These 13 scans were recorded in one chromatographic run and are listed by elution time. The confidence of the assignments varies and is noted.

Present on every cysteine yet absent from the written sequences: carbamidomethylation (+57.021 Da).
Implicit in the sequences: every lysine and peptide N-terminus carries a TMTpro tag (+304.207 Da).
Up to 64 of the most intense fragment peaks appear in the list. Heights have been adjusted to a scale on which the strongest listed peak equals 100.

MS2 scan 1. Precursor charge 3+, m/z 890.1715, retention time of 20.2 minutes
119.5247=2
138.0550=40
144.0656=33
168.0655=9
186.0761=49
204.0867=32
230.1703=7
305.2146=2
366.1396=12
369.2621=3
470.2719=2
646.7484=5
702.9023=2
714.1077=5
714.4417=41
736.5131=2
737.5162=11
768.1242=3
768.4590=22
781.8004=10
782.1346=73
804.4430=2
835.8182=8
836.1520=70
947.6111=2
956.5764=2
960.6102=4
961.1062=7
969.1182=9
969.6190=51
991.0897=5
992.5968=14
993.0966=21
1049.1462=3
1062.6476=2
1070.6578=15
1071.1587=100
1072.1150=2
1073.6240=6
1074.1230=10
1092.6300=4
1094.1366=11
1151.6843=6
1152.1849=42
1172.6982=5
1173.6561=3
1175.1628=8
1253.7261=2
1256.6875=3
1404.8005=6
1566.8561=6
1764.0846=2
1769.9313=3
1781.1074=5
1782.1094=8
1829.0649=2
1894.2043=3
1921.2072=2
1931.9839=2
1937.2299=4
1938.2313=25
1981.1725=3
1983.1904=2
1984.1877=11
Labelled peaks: nothing assigned
Possible peptides: unidentified
Observed mass: 2667.493 Da

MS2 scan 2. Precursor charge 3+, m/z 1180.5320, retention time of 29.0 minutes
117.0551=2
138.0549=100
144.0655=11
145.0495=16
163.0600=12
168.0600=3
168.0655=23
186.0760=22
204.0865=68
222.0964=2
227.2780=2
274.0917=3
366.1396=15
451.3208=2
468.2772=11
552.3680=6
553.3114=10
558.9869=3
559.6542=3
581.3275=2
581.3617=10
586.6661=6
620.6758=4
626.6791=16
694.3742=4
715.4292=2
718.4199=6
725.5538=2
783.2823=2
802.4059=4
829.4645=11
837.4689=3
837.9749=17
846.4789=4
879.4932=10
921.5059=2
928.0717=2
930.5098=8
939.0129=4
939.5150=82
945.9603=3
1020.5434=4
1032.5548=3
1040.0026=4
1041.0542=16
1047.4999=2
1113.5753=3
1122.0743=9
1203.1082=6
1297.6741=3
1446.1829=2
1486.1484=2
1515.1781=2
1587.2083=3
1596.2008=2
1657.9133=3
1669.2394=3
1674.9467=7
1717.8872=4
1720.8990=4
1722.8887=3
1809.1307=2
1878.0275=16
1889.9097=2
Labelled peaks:
| m/z | ion |
|---|---|
| 451.3208 | y1 +K |
| 552.3680 | y2 +T |
| 715.4292 | y3 +Y |
| 468.2772 | b1 +Y |
| 581.3617 | b2 +I |
| 718.4199 | b3 +H |
| 846.4789 | b4 +Q |
| 939.5150 | y5-H2O |
| 138.0549 | oxonium HexNAc fragment |
| 144.0655 | oxonium HexNAc fragment |
| 168.0655 | oxonium HexNAc-2H2O |
| 186.0760 | oxonium HexNAc-H2O |
| 204.0865 | oxonium HexNAc |
| 366.1396 | oxonium HexHexNAc |
| 558.9869 | Y0 3+ |
| 626.6791 | Y1 3+ |
| 694.3742 | Y2 3+ |
| 802.4059 | Y4 3+ |
| 837.9749 | Y0 2+ |
| 1041.0542 | Y2 2+ |
| 1122.0743 | Y3 2+ |
| 1203.1082 | Y4 2+ |
| 1674.9467 | Y0 |
| 1878.0275 | Y1 |
Possible peptides:
#1 YIHQN[Glycan:HexNAc2Hex9]YTK (strong, 90%)
Matched intensity: 74% | Backbone bonds with an ion: 7 of 7 | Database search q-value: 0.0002 | Protein: Procollagen-lysine,2-oxoglutarate 5-dioxygenase 1 (PLOD1, Q02809) | Protein's organism: Homo sapiens | Observed mass: 3538.574 Da

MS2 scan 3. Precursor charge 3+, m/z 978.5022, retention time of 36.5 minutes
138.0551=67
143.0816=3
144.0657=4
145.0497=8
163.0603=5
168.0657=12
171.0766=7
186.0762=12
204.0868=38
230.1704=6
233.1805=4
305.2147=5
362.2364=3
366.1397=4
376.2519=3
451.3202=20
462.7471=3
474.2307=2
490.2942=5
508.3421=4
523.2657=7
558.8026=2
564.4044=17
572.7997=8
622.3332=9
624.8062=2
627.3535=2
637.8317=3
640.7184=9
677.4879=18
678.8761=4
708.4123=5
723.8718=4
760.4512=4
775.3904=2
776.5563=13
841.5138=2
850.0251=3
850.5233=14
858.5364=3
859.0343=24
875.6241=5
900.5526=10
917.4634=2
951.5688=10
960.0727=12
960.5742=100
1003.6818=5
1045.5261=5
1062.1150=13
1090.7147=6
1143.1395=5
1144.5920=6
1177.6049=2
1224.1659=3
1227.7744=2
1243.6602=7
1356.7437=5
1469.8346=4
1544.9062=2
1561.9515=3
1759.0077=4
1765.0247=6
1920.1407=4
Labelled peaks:
| m/z | ion |
|---|---|
| 451.3202 | y1 +K |
| 564.4044 | y2 +L |
| 677.4879 | y3 +L |
| 776.5563 | y4 +V |
| 875.6241 | y5 +V |
| 1003.6818 | y7 +GA |
| 1090.7147 | y8 +S |
| 1227.7744 | y9 +H |
| 376.2519 | b1 +A |
| 490.2942 | b2 +N |
| 627.3535 | b3 +H |
| 462.7471 | b7-NH3 2+ |
| 138.0551 | oxonium HexNAc fragment |
| 144.0657 | oxonium HexNAc fragment |
| 168.0657 | oxonium HexNAc-2H2O |
| 186.0762 | oxonium HexNAc-H2O |
| 204.0868 | oxonium HexNAc |
| 366.1397 | oxonium HexHexNAc |
| 640.7184 | Y1 3+ |
| 708.4123 | Y2 3+ |
| 859.0343 | Y0 2+ |
| 960.5742 | Y1 2+ |
| 1062.1150 | Y2 2+ |
| 1143.1395 | Y3 2+ |
| 1224.1659 | Y4 2+ |
| 1920.1407 | Y1 |
| 305.2147 | tag ion |
Possible peptides:
#1 AN[Glycan:HexNAc2Hex5]HSGAVVLLK (strong, 90%)
Matched intensity: 68% | Backbone bonds with an ion: 9 of 10 | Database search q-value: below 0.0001 | Protein: Integrin alpha-6 (ITGA6, P23229) | Protein's organism: Homo sapiens | Observed mass: 2932.485 Da

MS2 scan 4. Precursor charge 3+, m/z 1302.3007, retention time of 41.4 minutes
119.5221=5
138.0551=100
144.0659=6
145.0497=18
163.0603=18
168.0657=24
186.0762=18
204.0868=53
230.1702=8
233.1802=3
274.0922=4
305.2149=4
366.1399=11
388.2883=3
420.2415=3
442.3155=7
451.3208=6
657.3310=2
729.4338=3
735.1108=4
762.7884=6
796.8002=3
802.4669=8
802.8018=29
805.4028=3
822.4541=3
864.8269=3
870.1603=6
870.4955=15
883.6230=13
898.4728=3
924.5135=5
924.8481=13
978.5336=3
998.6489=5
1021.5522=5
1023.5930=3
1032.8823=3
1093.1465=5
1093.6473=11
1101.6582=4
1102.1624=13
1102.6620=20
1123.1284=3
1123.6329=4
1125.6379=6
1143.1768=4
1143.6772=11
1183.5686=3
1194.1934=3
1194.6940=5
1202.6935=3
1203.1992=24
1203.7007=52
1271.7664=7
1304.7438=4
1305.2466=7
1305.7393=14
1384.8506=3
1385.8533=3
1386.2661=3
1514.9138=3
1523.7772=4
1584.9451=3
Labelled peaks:
| m/z | ion |
|---|---|
| 451.3208 | y1 +K |
| 883.6230 | y2 +K |
| 442.3155 | y2 2+ |
| 998.6489 | y3 +D |
| 1271.7664 | y5 +CI |
| 1384.8506 | y6 +I |
| 138.0551 | oxonium HexNAc fragment |
| 144.0659 | oxonium HexNAc fragment |
| 168.0657 | oxonium HexNAc-2H2O |
| 186.0762 | oxonium HexNAc-H2O |
| 204.0868 | oxonium HexNAc |
| 366.1399 | oxonium HexHexNAc |
| 802.4669 | Y1 3+ |
| 870.1603 | Y2 3+ |
| 1101.6582 | Y0 2+ |
| 1203.1992 | Y1 2+ |
| 1304.7438 | Y2 2+ |
| 305.2149 | tag ion |
| 870.4955 | Y2 3+ isotope |
| 1203.7007 | Y1 2+ isotope |
| 1305.2466 | Y2 2+ isotope |
| 1305.7393 | Y2 2+ 2nd isotope |
| 1385.8533 | y6 isotope |
Possible peptides:
#1 N[Glycan:HexNAc2Hex8]VTAQICIDKK (strong, 90%)
Matched intensity: 61% | Backbone bonds with an ion: 5 of 10 | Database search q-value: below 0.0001 | Protein: Collagen alpha-1(VI) chain (COL6A1, P12109) | Protein's organism: Homo sapiens | Observed mass: 3903.880 Da

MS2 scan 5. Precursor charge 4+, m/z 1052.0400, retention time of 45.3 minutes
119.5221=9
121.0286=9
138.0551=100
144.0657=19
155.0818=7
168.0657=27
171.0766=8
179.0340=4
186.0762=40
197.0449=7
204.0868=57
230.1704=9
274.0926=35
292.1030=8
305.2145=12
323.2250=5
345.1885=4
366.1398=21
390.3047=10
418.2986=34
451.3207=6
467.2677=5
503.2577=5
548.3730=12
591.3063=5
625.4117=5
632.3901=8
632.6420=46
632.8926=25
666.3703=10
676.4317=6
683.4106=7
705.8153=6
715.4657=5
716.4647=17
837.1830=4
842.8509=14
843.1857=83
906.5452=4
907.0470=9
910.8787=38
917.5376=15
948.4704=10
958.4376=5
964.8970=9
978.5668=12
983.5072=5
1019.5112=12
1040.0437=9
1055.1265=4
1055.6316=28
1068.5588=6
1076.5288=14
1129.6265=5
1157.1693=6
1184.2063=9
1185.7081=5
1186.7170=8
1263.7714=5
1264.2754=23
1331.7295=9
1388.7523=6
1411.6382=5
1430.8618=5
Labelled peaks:
| m/z | ion |
|---|---|
| 451.3207 | y1 +K |
| 548.3730 | y2 +P |
| 716.4647 | y4 +PA |
| 625.4117 | y6 2+ +TK |
| 907.0470 | y11 2+ |
| 1055.6316 | y14 2+ +PLS |
| 418.2986 | b1 +I |
| 715.4657 | b4 +PLS |
| 906.5452 | b11 2+ |
| 390.3047 | a1 |
| 138.0551 | oxonium HexNAc fragment |
| 144.0657 | oxonium HexNAc fragment |
| 168.0657 | oxonium HexNAc-2H2O |
| 186.0762 | oxonium HexNAc-H2O |
| 204.0868 | oxonium HexNAc |
| 274.0926 | oxonium NeuAc-H2O |
| 292.1030 | oxonium NeuAc |
| 366.1398 | oxonium HexHexNAc |
| 632.6420 | Y0 4+ |
| 683.4106 | Y1 4+ |
| 843.1857 | Y0 3+ |
| 910.8787 | Y1 3+ |
| 1264.2754 | Y0 2+ |
| 305.2145 | tag ion |
| 632.8926 | Y0 4+ isotope |
Possible peptides:
#1 IPLSPEVTHTKPAPK, carrying O-linked sugar of composition HexNAc3Hex3NeuAc2 (+1677.587 Da) at an undetermined site (strong, 90%)
Observed mass: 4204.131 Da

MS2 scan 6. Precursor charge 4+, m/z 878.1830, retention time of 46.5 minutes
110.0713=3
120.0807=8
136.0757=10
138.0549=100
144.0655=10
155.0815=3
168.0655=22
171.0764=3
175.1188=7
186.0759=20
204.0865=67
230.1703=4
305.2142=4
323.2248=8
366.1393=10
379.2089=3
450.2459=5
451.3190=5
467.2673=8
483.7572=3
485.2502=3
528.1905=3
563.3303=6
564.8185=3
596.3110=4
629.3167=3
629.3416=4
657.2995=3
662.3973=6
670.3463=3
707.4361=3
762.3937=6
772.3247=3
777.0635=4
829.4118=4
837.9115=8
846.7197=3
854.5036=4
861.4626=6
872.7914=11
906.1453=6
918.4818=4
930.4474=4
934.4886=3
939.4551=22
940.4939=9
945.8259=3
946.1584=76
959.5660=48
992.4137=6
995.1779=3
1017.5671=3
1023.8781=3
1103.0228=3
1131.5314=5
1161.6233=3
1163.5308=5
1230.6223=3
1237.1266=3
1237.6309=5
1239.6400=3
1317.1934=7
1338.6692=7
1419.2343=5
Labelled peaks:
| m/z | ion |
|---|---|
| 175.1188 | y1 +R |
| 379.2089 | y3 +FG |
| 450.2459 | y4 +A |
| 563.3303 | y5 +I |
| 662.3973 | y6 +V |
| 959.5660 | y9 +PSL |
| 1161.6233 | y11 +SD |
| 564.8185 | b5 2+ |
| 629.3416 | b6 2+ +E |
| 837.9115 | b10 2+ |
| 138.0549 | oxonium HexNAc fragment |
| 144.0655 | oxonium HexNAc fragment |
| 168.0655 | oxonium HexNAc-2H2O |
| 186.0759 | oxonium HexNAc-H2O |
| 204.0865 | oxonium HexNAc |
| 366.1393 | oxonium HexHexNAc |
| 528.1905 | oxonium Hex2HexNAc |
| 946.1584 | Y1 3+ |
| 1317.1934 | Y0 2+ |
| 120.0807 | Imm-F |
| 305.2142 | tag ion |
Possible peptides:
#1 SSCGKENTSDPSLVIAFGR carrying about 876 Da of N-glycan of unsettled composition (strong, 90%)
Observed mass: 3508.703 Da

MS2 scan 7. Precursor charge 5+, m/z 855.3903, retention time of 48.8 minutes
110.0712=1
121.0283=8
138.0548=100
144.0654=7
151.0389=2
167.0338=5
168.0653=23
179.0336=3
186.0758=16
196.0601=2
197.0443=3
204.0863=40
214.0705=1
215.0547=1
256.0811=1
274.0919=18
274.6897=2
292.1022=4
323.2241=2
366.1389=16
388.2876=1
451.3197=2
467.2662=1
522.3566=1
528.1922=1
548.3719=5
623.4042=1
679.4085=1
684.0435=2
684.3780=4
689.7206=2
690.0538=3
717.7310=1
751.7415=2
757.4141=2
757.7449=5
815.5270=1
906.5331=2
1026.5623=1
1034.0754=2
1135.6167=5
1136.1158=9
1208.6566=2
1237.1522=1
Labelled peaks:
| m/z | ion |
|---|---|
| 451.3197 | y1 +K |
| 522.3566 | y2 +A |
| 623.4042 | y3 +T |
| 679.4085 | b3 +NLF |
| 906.5331 | b5 +LN |
| 1026.5623 | b6-NH3 |
| 138.0548 | oxonium HexNAc fragment |
| 144.0654 | oxonium HexNAc fragment |
| 168.0653 | oxonium HexNAc-2H2O |
| 186.0758 | oxonium HexNAc-H2O |
| 204.0863 | oxonium HexNAc |
| 274.0919 | oxonium NeuAc-H2O |
| 292.1022 | oxonium NeuAc |
| 366.1389 | oxonium HexHexNAc |
| 528.1922 | oxonium Hex2HexNAc |
| 689.7206 | Y0 3+ |
| 757.4141 | Y1 3+ |
| 1034.0754 | Y0 2+ |
| 1135.6167 | Y1 2+ |
| 1237.1522 | Y2 2+ |
| 110.0712 | Imm-H |
| 690.0538 | Y0 3+ isotope |
| 757.7449 | Y1 3+ isotope |
| 1136.1158 | Y1 2+ isotope |
Possible peptides:
#1 NLFLNHSENATAK with an N-glycan of about 2206 Da, composition not settled (strong, 90%)
Observed mass: 4271.915 Da

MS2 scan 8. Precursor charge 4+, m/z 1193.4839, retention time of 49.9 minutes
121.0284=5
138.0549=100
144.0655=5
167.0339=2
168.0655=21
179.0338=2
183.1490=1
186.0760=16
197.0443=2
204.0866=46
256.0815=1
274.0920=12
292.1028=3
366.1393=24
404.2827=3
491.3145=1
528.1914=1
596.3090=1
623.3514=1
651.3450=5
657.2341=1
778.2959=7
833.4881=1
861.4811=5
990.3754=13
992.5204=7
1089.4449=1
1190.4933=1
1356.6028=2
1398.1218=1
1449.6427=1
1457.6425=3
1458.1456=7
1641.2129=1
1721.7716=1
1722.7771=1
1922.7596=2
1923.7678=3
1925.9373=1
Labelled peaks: nothing assigned
Possible peptides: not identified
Observed mass: 4769.906 Da

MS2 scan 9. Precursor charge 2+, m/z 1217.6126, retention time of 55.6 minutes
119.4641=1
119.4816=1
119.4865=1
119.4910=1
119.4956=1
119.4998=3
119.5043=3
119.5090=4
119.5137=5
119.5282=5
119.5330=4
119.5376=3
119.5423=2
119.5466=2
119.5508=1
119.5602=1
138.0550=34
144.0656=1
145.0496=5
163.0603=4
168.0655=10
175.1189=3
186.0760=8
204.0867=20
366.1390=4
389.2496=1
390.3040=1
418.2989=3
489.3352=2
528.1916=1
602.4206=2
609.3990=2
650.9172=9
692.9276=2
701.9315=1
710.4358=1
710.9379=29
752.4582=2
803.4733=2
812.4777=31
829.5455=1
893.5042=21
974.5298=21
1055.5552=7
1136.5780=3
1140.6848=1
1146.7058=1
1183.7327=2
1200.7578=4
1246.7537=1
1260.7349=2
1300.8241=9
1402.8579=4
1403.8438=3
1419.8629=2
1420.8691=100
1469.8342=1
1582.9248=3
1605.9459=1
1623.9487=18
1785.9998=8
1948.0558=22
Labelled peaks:
| m/z | ion |
|---|---|
| 175.1189 | y1 +R |
| 389.2496 | y3 +TL |
| 418.2989 | b1 +L |
| 489.3352 | b2 +A |
| 602.4206 | b3 +L |
| 829.5455 | b5 +NL |
| 390.3040 | a1 |
| 138.0550 | oxonium HexNAc fragment |
| 144.0656 | oxonium HexNAc fragment |
| 168.0655 | oxonium HexNAc-2H2O |
| 186.0760 | oxonium HexNAc-H2O |
| 204.0867 | oxonium HexNAc |
| 366.1390 | oxonium HexHexNAc |
| 528.1916 | oxonium Hex2HexNAc |
| 609.3990 | Y0 2+ |
| 710.9379 | Y1 2+ |
| 812.4777 | Y2 2+ |
| 893.5042 | Y3 2+ |
| 974.5298 | Y4 2+ |
| 1055.5552 | Y5 2+ |
| 1420.8691 | Y1 |
| 1623.9487 | Y2 |
| 1785.9998 | Y3 |
| 1948.0558 | Y4 |
Possible peptides:
#1 LALN[Glycan:HexNAc2Hex5]LTLR (strong, 90%)
Matched intensity: 78% | Backbone bonds with an ion: 5 of 7 | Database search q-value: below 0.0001 | Protein: Laminin subunit beta-2 (LAMB2, P55268) | Protein's organism: Homo sapiens | Observed mass: 2433.211 Da

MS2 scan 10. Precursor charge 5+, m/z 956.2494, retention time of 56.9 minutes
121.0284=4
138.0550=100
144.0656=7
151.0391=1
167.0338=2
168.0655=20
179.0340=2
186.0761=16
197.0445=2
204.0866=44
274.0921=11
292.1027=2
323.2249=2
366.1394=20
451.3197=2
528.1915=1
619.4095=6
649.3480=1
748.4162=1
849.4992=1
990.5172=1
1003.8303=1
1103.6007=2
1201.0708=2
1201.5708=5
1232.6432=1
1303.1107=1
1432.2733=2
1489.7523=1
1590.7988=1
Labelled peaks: nothing assigned
Possible peptides: none found
Observed mass: 4776.211 Da

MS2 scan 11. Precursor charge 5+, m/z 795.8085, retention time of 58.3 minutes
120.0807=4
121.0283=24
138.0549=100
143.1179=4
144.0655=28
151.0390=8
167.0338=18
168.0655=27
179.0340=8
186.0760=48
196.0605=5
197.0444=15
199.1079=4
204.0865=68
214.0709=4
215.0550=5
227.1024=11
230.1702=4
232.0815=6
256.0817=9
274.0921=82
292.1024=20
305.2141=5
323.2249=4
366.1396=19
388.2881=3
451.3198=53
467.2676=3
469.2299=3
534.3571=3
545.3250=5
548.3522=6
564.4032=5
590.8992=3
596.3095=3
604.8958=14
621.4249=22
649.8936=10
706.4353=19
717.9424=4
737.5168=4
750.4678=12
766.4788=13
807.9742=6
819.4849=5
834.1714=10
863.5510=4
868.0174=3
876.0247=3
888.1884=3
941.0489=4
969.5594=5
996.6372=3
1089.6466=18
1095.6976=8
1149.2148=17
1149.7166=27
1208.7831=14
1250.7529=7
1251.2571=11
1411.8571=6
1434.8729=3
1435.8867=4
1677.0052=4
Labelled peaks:
| m/z | ion |
|---|---|
| 451.3198 | y1 +K |
| 564.4032 | y2 +I |
| 621.4249 | y3 +G |
| 750.4678 | y4 +E |
| 863.5510 | y5 +I |
| 1089.6466 | y7 +PE |
| 545.3250 | y7 2+ |
| 737.5168 | b1 +K |
| 996.6372 | b4 +SAT |
| 1095.6976 | b5 +V |
| 548.3522 | b5 2+ |
| 1208.7831 | b6 +I |
| 604.8958 | b6 2+ |
| 1434.8729 | b8 +PE |
| 717.9424 | b8 2+ |
| 1677.0052 | b10 +IE |
| 138.0549 | oxonium HexNAc fragment |
| 144.0655 | oxonium HexNAc fragment |
| 168.0655 | oxonium HexNAc-2H2O |
| 186.0760 | oxonium HexNAc-H2O |
| 204.0865 | oxonium HexNAc |
| 274.0921 | oxonium NeuAc-H2O |
| 292.1024 | oxonium NeuAc |
| 366.1396 | oxonium HexHexNAc |
| 766.4788 | Y0 3+ |
| 834.1714 | Y1 3+ |
| 1149.2148 | Y0 2+ |
| 1250.7529 | Y1 2+ |
| 199.1079 | internal PE-CO |
| 227.1024 | internal PE |
| 469.2299 | internal PEIE |
| 305.2141 | tag ion |
| 1149.7166 | Y0 2+ isotope |
| 1251.2571 | Y1 2+ isotope |
| 1435.8867 | b8 isotope |
Possible peptides:
#1 KSATVIPEIEGIK, carrying O-linked sugar of composition HexNAc3Hex3NeuAc2 (+1677.587 Da) at an undetermined site (strong, 90%)
Observed mass: 3974.006 Da

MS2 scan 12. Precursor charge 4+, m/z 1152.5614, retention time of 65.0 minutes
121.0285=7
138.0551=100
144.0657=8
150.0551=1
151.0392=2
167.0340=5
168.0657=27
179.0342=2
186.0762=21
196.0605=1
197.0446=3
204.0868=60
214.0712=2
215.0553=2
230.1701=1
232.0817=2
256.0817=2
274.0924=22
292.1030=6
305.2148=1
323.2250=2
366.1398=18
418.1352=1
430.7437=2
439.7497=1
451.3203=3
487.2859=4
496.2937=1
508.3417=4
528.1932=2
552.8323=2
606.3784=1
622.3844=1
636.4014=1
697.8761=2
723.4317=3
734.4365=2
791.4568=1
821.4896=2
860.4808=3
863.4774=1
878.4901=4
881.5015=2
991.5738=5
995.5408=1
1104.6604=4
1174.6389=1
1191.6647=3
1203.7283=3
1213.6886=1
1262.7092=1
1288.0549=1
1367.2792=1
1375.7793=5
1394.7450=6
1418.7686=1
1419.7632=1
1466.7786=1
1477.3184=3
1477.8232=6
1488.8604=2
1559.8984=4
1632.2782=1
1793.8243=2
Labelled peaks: nothing assigned
Possible peptides: none found
Observed mass: 4606.216 Da

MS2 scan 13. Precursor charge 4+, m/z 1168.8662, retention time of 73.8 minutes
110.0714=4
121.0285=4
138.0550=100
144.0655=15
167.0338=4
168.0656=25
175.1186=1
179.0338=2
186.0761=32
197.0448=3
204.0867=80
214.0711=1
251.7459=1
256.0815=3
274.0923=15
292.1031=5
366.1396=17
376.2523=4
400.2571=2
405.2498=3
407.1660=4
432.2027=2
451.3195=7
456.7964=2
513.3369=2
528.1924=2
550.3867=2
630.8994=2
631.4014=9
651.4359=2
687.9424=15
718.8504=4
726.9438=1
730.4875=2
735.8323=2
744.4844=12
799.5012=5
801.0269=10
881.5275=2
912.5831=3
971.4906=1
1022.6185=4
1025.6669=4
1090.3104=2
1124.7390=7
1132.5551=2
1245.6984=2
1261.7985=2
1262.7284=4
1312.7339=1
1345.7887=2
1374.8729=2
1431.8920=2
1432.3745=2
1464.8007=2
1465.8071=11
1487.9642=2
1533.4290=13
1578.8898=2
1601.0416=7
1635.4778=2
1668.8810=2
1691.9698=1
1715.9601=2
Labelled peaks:
| m/z | ion |
|---|---|
| 451.3195 | y1 +K |
| 550.3867 | y2 +V |
| 651.4359 | y3 +T |
| 881.5275 | y5 +ET |
| 1262.7284 | y9 |
| 376.2523 | b1 +A |
| 799.5012 | b6 |
| 912.5831 | b7 +I |
| 1025.6669 | b8 +L |
| 1124.7390 | b9 +V |
| 1261.7985 | b10 +H |
| 631.4014 | b10 2+ |
| 1374.8729 | b11 +L |
| 687.9424 | b11 2+ |
| 1487.9642 | b12 +I |
| 744.4844 | b12 2+ |
| 1601.0416 | b13 +I |
| 801.0269 | b13 2+ |
| 1245.6984 | y9-NH3 |
| 138.0550 | oxonium HexNAc fragment |
| 144.0655 | oxonium HexNAc fragment |
| 168.0656 | oxonium HexNAc-2H2O |
| 186.0761 | oxonium HexNAc-H2O |
| 204.0867 | oxonium HexNAc |
| 366.1396 | oxonium HexHexNAc |
| 528.1924 | oxonium Hex2HexNAc |
| 1022.6185 | Y1 3+ |
| 1090.3104 | Y2 3+ |
| 1431.8920 | Y0 2+ |
| 1533.4290 | Y1 2+ |
| 110.0714 | Imm-H |
Possible peptides:
#1 APLGGVILVHLIIPGLNETTVK carrying about 1810 Da of N-glycan of unsettled composition (strong, 90%)
Observed mass: 4671.436 Da

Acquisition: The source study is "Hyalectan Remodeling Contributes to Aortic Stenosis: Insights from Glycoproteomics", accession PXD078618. The biological material was derived from Homo sapiens. Glycoproteomic profiling of human aortic valve leaflets to study extracellular matrix and proteoglycan (hyalectan) remodeling in calcific aortic valve disease. Control valves from transplant donors were compared with noncalcified and calcified regions of diseased valves, multiplexed by TMTpro labelling with a pooled reference channel. The sample: material: aortic valve leaflet; extract: guanidine HCl extract, glycopeptide enriched (HILIC-Z); multiplexed groups: control valve, noncalcified and calcified regions of diseased valve, pooled reference. The proteins had been digested by trypsin. Instrument used: Orbitrap Ascend. Fragmentation used: HCD.